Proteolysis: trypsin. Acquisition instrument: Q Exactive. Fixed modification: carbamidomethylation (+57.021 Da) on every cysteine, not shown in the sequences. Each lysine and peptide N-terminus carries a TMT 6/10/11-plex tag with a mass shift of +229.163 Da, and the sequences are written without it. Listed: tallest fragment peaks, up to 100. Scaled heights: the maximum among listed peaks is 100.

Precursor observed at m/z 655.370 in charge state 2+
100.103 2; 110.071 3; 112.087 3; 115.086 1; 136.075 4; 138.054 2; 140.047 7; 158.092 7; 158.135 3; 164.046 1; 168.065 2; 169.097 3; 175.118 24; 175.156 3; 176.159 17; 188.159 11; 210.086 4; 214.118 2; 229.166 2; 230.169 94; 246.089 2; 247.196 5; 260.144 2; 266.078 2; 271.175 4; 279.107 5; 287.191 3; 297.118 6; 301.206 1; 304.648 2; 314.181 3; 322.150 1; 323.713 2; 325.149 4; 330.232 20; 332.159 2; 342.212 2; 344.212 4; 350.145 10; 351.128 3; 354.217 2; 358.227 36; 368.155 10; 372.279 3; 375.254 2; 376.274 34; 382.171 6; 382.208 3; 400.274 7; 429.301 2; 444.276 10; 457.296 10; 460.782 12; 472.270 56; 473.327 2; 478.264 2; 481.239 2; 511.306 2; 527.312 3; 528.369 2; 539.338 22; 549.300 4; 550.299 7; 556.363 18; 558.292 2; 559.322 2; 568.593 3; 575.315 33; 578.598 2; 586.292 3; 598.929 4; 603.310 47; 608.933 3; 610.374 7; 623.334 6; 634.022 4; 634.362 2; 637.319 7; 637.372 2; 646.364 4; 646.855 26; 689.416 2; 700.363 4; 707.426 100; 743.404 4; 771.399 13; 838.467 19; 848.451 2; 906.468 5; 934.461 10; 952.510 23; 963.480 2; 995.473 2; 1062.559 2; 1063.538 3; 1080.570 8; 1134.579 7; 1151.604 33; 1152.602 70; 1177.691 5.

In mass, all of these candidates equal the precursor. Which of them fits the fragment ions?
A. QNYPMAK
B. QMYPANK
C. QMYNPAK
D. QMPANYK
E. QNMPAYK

The peptide is QNMPAYK (E).

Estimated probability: 99%
Explained peaks: y4 = 707.426, tag ion = 230.169, b2 = 472.270, b3 = 603.310, b1 = 358.227, y1 = 376.274, a3 = 575.315, p-17(2+) = 646.855, y6 = 952.510, y2 = 539.338, a1 = 330.232, y5 = 838.467, b5 = 771.399, b6 = 934.461, a2 = 444.276, y3 = 610.374, a6 = 906.468, imm(Y) = 136.075, b4 = 700.363, a5 = 743.404, p-18(2+) = 646.364, internal PA = 169.097, y4-18 = 689.416, y4(2+) = 354.217, internal PAY = 332.159, internal NM = 246.089